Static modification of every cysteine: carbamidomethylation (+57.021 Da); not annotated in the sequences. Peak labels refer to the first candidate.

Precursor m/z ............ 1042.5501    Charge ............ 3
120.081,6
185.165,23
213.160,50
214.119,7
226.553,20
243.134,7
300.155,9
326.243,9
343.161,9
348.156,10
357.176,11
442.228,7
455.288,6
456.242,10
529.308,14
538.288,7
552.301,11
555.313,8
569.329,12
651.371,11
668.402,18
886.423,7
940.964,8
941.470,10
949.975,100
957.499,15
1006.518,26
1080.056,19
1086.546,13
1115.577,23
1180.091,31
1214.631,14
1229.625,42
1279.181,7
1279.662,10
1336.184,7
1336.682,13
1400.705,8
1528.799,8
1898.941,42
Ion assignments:
| m/z | ion |
|---|---|
| 529.308 | y(4) |
| 957.499 | y(8) |
| 1086.546 | y(9) +E |
| 1214.631 | y(10) +K |
| 1528.799 | y(13) +SNI |
| 1898.941 | y(17) |
| 949.975 | y(17) 2+ |
| 1006.518 | y(18) 2+ +L |
| 1080.056 | y(19) 2+ +F |
| 1115.577 | y(20) 2+ +A |
| 1180.091 | y(21) 2+ +E |
| 1229.625 | y(22) 2+ +V |
| 1336.184 | y(24) 2+ +NV |
| 1400.705 | y(25) 2+ +E |
| 213.160 | b(2) +VL |
| 326.243 | b(3) +I |
| 455.288 | b(4) +E |
| 569.329 | b(5) +N |
| 668.402 | b(6) +V |
| 442.228 | y(7)-NH3 2+ |
| 940.964 | y(17)-H2O 2+ |
| 941.470 | y(17)-NH3 2+ |
| 552.301 | b(5)-NH3 |
| 651.371 | b(6)-NH3 |
| 185.165 | a(2) |
| 214.119 | int. NV |
| 243.134 | int. IE |
| 300.155 | int. VEA |
| 343.161 | int. ENV |
| 348.156 | int. EAF |
| 357.176 | int. IEN |
| 456.242 | int. IENV |
| 120.081 | immonium F |
| 1336.682 | y(24) 2+ M+1 |
Hits:
  VLIENVVEAFLPGSESNIKEGEELPREK: 50%
  VLIENVVEAFLPGSESNLKEGEELPREK: 50%
Leucine and isoleucine cannot be told apart here.

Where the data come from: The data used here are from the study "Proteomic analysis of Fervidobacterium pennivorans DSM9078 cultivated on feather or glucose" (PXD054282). Origin (species): Fervidobacterium pennivorans DSM 9078. Sample details: strain: DSM 9078; genome: CP003260. The proteins had been digested by trypsin. The mass spectrometer used for acquisition was Orbitrap Exploris 480.